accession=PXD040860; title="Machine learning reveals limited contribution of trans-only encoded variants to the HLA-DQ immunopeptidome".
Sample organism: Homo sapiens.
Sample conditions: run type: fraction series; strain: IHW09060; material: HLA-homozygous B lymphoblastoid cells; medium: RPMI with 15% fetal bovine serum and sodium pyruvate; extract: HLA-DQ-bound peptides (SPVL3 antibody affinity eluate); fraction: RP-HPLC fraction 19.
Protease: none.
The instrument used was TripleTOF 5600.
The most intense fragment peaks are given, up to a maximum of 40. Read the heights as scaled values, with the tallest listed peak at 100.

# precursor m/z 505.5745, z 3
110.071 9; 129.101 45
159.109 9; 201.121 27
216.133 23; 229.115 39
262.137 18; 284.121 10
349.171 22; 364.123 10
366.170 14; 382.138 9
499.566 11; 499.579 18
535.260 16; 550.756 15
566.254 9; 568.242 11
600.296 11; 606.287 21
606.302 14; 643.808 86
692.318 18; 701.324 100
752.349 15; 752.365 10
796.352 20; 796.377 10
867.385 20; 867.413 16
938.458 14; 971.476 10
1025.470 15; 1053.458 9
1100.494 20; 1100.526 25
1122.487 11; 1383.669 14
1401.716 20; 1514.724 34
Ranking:
#1 IDSVEDHLAWSKD (confidence 0.99)
Mods: none; Formula: C66H99N17O24; Intensity explained: 64%; Cleavages seen: 10 of 12; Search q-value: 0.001; From protein: Peroxiredoxin-6 (PRDX6, P30041); Protein positions: 73-85; Observed mass: 1513.702 Da
Peaks accounted for:
110.071 9 Imm-H; 129.101 45 ?
159.109 9 ?; 201.121 27 a2
216.133 23 internal SK; 229.115 39 b2
262.137 18 y2; 284.121 10 ?
349.171 22 y3; 364.123 10 internal EDH-H2O
366.170 14 ?; 382.138 9 internal EDH
499.566 11 parent-H2O+++; 499.579 18 ?
535.260 16 y4; 550.756 15 y9++
566.254 9 ?; 568.242 11 ?
600.296 11 y10++; 606.287 21 y5
606.302 14 ?; 643.808 86 y11++
692.318 18 y12-H2O++; 701.324 100 y12++
752.349 15 ?; 752.365 10 ?
796.352 20 b7; 796.377 10 ?
867.385 20 ?; 867.413 16 ?
938.458 14 ?; 971.476 10 y8
1025.470 15 ?; 1053.458 9 ?
1100.494 20 y9; 1100.526 25 ?
1122.487 11 ?; 1383.669 14 y12-H2O
1401.716 20 ?; 1514.724 34 parent